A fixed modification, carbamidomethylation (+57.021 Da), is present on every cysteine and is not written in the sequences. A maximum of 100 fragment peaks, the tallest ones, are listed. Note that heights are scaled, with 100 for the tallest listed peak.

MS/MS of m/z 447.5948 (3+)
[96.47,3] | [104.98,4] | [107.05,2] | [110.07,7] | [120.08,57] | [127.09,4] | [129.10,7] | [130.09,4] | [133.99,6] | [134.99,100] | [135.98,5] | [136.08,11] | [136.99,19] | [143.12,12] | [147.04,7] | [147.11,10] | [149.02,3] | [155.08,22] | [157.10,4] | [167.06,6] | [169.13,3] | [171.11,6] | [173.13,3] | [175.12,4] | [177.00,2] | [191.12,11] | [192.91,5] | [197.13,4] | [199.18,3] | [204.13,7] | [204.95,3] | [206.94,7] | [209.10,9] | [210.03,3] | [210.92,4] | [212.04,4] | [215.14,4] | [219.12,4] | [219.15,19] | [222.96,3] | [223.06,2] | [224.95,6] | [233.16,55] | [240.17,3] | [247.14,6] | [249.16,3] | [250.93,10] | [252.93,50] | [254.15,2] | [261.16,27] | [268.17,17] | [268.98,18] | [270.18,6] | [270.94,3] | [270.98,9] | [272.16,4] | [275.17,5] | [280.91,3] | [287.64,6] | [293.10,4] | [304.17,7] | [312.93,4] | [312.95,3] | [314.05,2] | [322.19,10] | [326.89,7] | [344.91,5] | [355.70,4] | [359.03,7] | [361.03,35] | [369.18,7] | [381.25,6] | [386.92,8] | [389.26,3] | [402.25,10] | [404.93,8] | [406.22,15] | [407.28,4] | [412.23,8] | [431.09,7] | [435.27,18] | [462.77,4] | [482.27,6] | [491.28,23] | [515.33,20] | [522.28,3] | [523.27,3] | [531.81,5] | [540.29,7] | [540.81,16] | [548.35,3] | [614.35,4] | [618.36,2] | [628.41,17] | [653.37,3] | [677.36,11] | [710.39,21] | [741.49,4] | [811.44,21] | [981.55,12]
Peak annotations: 147.11 y1; 204.13 y2; 275.17 y3; 412.23 y4; 540.29 y5; 653.37 y6; 710.39 y7; 355.70 y7^2+; 811.44 y8; 406.22 y8^2+; 462.77 y9^2+; 981.55 y10; 491.28 y10^2+; 540.81 y11^2+; 614.35 y12^2+; 261.16 b2; 129.10 y1-H2O; 130.09 y1-NH3; 523.27 y5-NH3; 482.27 y10-H2O^2+; 531.81 y11-H2O^2+; 233.16 a2; 254.15 int(GLT-H2O); 270.18 int(VGL); 272.16 int(GLT); 304.17 int(FVG); 110.07 imm(H); 120.08 imm(F)
Candidates, best first:
- IFVGLTGIQHAGK, firm
Chemical formula: C62H101N17O16
Intensity explained: 35%
Bond coverage: 12 of 12
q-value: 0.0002
Protein match: Very long-chain specific acyl-CoA dehydrogenase, mitochondrial (WBGene00097366, A0A2A6CW73)
Protein's organism: Pristionchus pacificus
Observed mass: 1339.763 Da

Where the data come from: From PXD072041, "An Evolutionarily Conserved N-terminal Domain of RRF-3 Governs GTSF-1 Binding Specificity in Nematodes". Species in the dataset: Caenorhabditis briggsae and Pristionchus pacificus. Sample conditions: material: whole animals (gravid adults); genotype: wild type; treatment: IgG control (rabbit IgG); time: adult; extract: immunoprecipitation. The enzyme used for digestion was trypsin. Mass spectrometer Q Exactive Plus, fragmentation HCD.